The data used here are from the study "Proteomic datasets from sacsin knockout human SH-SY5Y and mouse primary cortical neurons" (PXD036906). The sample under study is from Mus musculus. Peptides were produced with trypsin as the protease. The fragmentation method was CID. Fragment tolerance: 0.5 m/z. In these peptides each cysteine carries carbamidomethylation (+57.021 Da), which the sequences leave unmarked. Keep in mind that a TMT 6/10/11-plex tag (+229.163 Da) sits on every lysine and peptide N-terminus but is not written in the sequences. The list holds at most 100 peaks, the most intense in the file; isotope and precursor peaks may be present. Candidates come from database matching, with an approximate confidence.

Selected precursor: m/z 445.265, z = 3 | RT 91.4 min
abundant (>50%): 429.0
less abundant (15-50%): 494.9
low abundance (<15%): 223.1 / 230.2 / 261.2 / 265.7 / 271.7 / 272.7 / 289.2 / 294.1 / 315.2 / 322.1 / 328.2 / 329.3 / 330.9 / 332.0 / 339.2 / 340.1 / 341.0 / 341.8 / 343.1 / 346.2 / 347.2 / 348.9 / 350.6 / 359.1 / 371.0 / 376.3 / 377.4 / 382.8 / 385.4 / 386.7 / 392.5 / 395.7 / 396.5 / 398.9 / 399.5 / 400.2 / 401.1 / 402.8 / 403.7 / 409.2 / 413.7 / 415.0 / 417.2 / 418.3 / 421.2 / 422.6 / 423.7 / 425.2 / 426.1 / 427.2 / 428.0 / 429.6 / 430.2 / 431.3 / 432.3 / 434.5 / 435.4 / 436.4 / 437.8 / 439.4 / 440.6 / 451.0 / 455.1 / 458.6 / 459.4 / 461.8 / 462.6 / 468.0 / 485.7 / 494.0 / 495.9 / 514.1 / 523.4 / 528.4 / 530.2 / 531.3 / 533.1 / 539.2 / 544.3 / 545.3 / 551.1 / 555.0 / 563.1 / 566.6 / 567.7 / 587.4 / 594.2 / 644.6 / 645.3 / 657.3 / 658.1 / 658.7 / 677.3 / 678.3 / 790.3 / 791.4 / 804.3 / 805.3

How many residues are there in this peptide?
Residue count: 10.

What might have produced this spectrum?
SNLIFLAGNR 99%

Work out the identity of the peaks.
346.2 is y3; 417.2 is y4; 677.3 is y6; 339.2 is y6 2+; 790.3 is y7; 544.3 is b3; 657.3 is b4; 402.8 is b5 2+; 459.4 is b6 2+; 494.9 is b7 2+; 418.3 is y4 13C; 545.3 is b3 13C; 658.1 is b4 13C; 678.3 is y6 13C; 791.4 is y7 13C

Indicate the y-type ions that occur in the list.
y3, y4, y6 and y7.